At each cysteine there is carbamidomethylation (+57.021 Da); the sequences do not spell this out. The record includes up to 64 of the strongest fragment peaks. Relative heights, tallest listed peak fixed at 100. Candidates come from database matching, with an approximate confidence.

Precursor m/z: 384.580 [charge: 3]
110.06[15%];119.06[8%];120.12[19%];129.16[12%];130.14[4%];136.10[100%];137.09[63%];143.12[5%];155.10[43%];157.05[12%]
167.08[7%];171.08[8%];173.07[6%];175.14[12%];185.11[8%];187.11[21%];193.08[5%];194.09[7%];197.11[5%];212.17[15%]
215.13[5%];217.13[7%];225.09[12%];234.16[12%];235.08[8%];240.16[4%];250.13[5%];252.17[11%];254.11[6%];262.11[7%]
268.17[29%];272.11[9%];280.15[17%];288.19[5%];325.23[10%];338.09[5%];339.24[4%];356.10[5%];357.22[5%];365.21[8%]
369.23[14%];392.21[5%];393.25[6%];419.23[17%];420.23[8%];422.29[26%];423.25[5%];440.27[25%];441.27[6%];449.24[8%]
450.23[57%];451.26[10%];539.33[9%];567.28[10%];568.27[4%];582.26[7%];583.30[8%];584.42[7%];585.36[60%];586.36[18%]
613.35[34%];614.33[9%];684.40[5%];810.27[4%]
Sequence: R(+10.01)LLGYVATLK(+8.01), probability 99%
Modified residues: a heavy SILAC label on R1 and a heavy SILAC label on K10
Elemental formula: C41[13C]12H92N8[15N]6O13
Bonds covered: 8 of 9
From protein: Cold shock domain-containing protein E1 (CSDE1, O75534)
Position in protein: 518-527
Precursor neutral mass: 1150.718 Da
Residues the ladder does not order: R1-L2
Explained peaks: 136.10 (imm Y); 450.23 (b4); 155.10 (y1); 613.35 (b5); 268.17 (y2); 422.29 (y4-H2O or a4); 440.27 (y4); 280.15 (b2); 369.23 (y3); 252.17 (a2); 451.26 (b4+i); 539.33 (y5); 614.33 (b5+i); 365.21 (a3); 185.11 (y3²⁺); 441.27 (y4+i); 393.25 (b3); 392.21 (b7²⁺); 250.13 (y2-H2O); 197.11 (b3²⁺)

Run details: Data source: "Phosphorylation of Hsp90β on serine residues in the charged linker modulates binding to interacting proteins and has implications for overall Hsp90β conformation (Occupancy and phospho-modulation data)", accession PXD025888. The sample was sourced from Homo sapiens. Data acquired on Orbitrap Fusion. Fragment tolerance: 0.5 m/z.